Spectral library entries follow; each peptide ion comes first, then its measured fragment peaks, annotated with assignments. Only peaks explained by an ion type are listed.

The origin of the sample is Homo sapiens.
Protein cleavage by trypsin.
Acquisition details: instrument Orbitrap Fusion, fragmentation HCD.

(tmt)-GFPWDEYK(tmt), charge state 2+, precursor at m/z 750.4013
136.075	6	immonium Y
230.170	80	cleaved tag
259.197	6	a1
287.191	39	b1
376.275	65	y1
399.167	6	internal PWD
406.265	58	a2
434.260	83	b2
533.773	6	y6^2
539.339	31	y2
650.373	8	y3-H2O
668.382	61	y3
689.399	6	a4
717.395	6	b4
741.391	8	prec-H2O^2
783.410	27	y4
832.420	56	b5
961.462	20	b6
969.489	16	y5
1066.541	100	y6
1124.523	10	b7
1213.608	7	y7
Confidence in the match: confident, 99%

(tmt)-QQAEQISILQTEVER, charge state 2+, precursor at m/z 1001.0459
175.119	56	y1
230.170	76	cleaved tag
287.135	7	y2-NH3
330.234	22	a1
358.228	71	b1
386.203	7	y3-NH3
403.229	16	y3
458.292	11	a2
486.287	44	b2
529.329	9	a3
557.325	30	b3
633.324	13	y5
658.372	10	a4
686.367	49	b4
761.378	10	y6
786.429	8	a5
814.426	67	b5
874.464	28	y7
927.510	49	b6
987.551	10	y8
992.036	41	prec-H2O^2
992.533	100	prec-NH3^2
996.530	14	b7-H2O
1014.540	34	b7
1074.579	53	y9
1109.616	22	b8-H2O
1127.625	27	b8
1187.660	29	y10
1240.712	23	b9
1298.695	9	y11-NH3
1315.723	33	y11
1368.773	12	b10
1444.762	26	y12
1445.772	26	y12 isotope
1515.800	45	y13
1625.846	7	y14-H2O
1626.841	20	y14-NH3
1643.858	37	y14
1826.967	17	b14
Confidence in the match: confident, 99%

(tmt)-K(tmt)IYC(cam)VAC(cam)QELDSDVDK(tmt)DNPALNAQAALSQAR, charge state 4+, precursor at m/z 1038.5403
175.119	9	y1
230.170	13	cleaved tag
432.291	9	b3^2
461.245	12	y4
512.307	27	b4^2
561.841	30	b5^2
574.331	10	y5
597.360	34	b6^2
645.369	17	y6
677.376	31	b7^2
716.406	23	y7
741.405	29	b8^2
805.927	58	b9^2
844.465	28	y8
862.469	21	b10^2
909.805	11	b17^3
910.138	27	b17^3 isotope
915.503	20	y9
919.981	21	b11^2
920.482	31	b11^2 isotope
947.820	15	b18^3
948.151	33	b18^3 isotope
949.027	34	y16^2
1021.011	21	b13^2
1029.544	42	y10
1034.293	29	prec-NH3^4
1034.538	88	prec-NH3^4 isotope
1034.789	100	prec-NH3^4 2nd isotope
1056.074	14	y18^2
1056.575	23	y18^2 isotope
1122.678	12	b5
1142.629	25	y11
1157.104	32	y20^2
1214.616	32	y21^2
1271.162	26	y22^2
1310.713	23	y13
1326.667	11	y23-H2O^2
1335.682	17	y23^2
1391.198	10	y24-NH3^2
1399.702	14	y24^2
1424.759	23	y14
1515.249	9	y26^2
Confidence in the match: confident, 99%

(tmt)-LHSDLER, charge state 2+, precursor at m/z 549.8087
102.055	4	immonium E
110.071	23	immonium H
112.087	5	immonium R-NH3
158.092	8	y1-NH3
175.119	89	y1
230.170	70	cleaved tag
287.135	7	y2-NH3
315.259	21	a1
341.689	38	b4^2
343.254	38	b1
378.685	6	y6^2
398.232	10	b5^2
417.245	89	y3
452.319	5	a2
462.753	14	b6^2
480.313	19	b2
540.804	14	prec-H2O^2
541.301	16	prec-NH3^2
567.346	7	b3
619.304	19	y5
664.363	4	b4-H2O
682.373	100	b4
756.364	56	y6
795.456	21	b5
896.503	8	a6
924.502	44	b6
Confidence in the match: confident, 99%